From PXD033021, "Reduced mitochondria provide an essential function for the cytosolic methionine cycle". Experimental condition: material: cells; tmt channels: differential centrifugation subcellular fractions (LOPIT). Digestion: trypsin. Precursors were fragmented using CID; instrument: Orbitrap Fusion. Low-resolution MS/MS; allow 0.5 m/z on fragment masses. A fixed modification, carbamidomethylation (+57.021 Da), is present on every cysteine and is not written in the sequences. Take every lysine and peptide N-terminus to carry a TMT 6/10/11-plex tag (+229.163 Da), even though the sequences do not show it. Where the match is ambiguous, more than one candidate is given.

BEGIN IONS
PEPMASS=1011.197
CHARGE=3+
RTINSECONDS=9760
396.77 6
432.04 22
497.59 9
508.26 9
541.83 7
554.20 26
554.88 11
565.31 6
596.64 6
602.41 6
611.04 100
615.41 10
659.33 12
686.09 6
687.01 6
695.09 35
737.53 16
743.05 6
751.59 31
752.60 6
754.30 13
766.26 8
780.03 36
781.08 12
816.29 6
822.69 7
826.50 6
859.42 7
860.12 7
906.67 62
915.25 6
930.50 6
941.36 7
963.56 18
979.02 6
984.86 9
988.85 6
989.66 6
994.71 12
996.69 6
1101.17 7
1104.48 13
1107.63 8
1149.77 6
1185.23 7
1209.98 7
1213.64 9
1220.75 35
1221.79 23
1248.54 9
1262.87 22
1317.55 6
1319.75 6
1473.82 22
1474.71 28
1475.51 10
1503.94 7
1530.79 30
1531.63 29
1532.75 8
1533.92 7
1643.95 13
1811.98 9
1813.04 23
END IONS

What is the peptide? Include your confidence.
LPTHIAMNLPALGPEFCDAFVGLYR
Chance of being right: 99%

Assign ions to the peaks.
b6++ at 432.04; b7++ at 497.59; y4 at 508.26; b8++ at 554.20; b9++ at 611.04; b10++ at 659.33; b11++ at 695.09; y12++ or y6-NH3 at 737.53; b12++ at 751.59; y6 at 754.30; y13++ at 766.26; b13++ at 780.03; y14++ at 822.69; y16++ at 906.67; b18++ at 1104.48; b8 at 1107.63; b9 at 1220.75; b9 isotope at 1221.79; b21++ at 1262.87; y12 at 1473.82; y13 at 1530.79; y13 isotope at 1531.63; y14 at 1643.95; y16 at 1811.98

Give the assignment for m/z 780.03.
mz=780.03; ion=b13++; description=the first 13 residues (LPTHIAMNLPALG), charge 2+